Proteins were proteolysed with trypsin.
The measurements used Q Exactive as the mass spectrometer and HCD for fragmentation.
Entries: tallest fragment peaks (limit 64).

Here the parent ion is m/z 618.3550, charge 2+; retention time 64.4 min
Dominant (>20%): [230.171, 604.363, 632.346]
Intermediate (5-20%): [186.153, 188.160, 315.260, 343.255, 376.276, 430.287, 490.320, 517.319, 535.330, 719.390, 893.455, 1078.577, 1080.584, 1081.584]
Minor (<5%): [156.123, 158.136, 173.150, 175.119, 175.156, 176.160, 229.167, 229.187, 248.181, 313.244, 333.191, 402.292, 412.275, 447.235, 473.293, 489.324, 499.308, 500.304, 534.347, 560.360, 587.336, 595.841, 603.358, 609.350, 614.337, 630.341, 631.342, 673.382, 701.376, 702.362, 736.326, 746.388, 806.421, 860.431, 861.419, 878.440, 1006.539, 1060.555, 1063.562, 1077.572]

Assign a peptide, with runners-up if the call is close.
1) (tmt)-LSSN(deam)NNK(tmt) [99%]

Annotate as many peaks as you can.
| m/z | ion |
|---|---|
| 230.17 | cleaved tag |
| 315.26 | a1+ |
| 343.26 | b1+ |
| 376.28 | y1+ |
| 402.29 | a2+ |
| 412.28 | b2-H2O+ |
| 430.29 | b2+ |
| 447.24 | y6++ |
| 473.29 | y2-NH3+ |
| 489.32 | a3+ |
| 490.32 | y2+ |
| 499.31 | b3-H2O+ |
| 517.32 | b3+ |
| 587.34 | y3-NH3+ |
| 604.36 | y3+ |
| 609.35 | precursor-H2O++ |
| 614.34 | b4-H2O+ |
| 632.35 | b4+ |
| 701.38 | y4-H2O+ |
| 702.36 | y4-NH3+ |
| 719.39 | y4+ |
| 746.39 | b5+ |
| 806.42 | y5+ |
| 860.43 | b6+ |
| 893.46 | y6+ |